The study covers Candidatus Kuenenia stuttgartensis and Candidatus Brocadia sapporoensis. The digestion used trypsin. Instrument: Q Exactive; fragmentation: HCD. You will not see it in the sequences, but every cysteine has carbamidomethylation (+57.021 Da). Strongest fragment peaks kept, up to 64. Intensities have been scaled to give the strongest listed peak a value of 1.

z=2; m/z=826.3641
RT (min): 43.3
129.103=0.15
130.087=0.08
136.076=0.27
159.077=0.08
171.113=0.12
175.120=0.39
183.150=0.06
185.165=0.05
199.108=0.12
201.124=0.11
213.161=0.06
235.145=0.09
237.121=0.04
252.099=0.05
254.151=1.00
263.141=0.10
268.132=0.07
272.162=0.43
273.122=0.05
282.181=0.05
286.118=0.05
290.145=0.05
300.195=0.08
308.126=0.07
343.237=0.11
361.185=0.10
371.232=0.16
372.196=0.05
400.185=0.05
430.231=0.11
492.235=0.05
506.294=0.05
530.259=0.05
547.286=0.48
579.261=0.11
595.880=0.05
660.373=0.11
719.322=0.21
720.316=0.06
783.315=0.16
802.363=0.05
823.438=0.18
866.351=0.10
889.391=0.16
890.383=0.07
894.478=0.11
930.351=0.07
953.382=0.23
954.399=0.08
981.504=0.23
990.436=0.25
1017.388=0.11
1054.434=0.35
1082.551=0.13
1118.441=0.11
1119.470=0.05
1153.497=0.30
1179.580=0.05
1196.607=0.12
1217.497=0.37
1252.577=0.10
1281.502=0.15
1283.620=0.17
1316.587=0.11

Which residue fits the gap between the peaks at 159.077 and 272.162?
Spacing 113.085 -> leucine or isoleucine (L/I), residue mass 113.084.

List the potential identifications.
ASIVYTSM(+15.99)GM(+15.99)SMADR
Confidence: confident, 98%

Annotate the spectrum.
- 136.076: immonium Y
- 159.077: b2
- 175.120: y1
- 254.151: b3-H2O
- 272.162: b3
- 273.122: y2-NH3
- 282.181: int(SIV-H2O)
- 290.145: y2
- 300.195: int(SIV)
- 343.237: a4
- 361.185: y3
- 371.232: b4
- 492.235: y4
- 579.261: y5
- 719.322: y7-CH4SO
- 783.315: y7
- 866.351: y8-CH4SO
- 930.351: y8
- 953.382: y9-CH4SO
- 1017.388: y9
- 1054.434: y10-CH4SO
- 1118.441: y10
- 1217.497: y11-CH4SO
- 1281.502: y11

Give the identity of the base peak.
What appears at m/z 254.151 is b3-H2O, namely the first 3 residues (ASI), charge 1+ after loss of water.